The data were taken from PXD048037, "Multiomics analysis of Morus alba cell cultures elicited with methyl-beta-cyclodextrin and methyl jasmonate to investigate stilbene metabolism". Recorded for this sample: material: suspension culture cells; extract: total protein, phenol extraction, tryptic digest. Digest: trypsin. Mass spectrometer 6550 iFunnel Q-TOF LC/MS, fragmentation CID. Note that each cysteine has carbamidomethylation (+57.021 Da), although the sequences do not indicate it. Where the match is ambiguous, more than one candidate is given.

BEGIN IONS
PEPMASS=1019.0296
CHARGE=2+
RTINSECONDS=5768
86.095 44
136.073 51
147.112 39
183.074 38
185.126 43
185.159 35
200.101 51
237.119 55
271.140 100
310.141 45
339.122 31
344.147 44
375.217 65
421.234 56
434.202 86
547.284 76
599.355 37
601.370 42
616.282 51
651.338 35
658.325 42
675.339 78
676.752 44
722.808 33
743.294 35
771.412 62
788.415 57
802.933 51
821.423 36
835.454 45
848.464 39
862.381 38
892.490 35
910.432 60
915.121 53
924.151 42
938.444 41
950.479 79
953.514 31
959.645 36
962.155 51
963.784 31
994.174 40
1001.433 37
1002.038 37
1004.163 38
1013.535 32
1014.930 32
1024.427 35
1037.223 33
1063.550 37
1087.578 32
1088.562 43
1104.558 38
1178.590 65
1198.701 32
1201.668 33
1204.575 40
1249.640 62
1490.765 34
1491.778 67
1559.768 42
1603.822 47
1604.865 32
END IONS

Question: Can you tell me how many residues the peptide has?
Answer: Residue count: 18.

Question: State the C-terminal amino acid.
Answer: Lysine [K].

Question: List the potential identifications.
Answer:
#1 AQAYIQLADLDLAEFDIK (99%)

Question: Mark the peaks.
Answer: 147.112: y1+, 375.217: y3+, 651.338: y5+, 835.454: y7+, 950.479: y8+, 1063.550: y9+, 1178.590: y10+, 1249.640: y11+, 1490.765: y13+, 1603.822: y14+, 200.101: b2+, 271.140: b3+, 434.202: b4+, 547.284: b5+, 675.339: b6+, 788.415: b7+, 1087.578: b10+, 183.074: b2-NH3+, 658.325: b6-NH3+, 771.412: b7-NH3+, 185.126: internal LA, 86.095: imm. L/I, 136.073: imm. Y

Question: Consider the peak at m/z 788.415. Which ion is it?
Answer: The peak at m/z 788.415 comes from b7+, that is, the first 7 residues (AQAYIQL), charge 1+.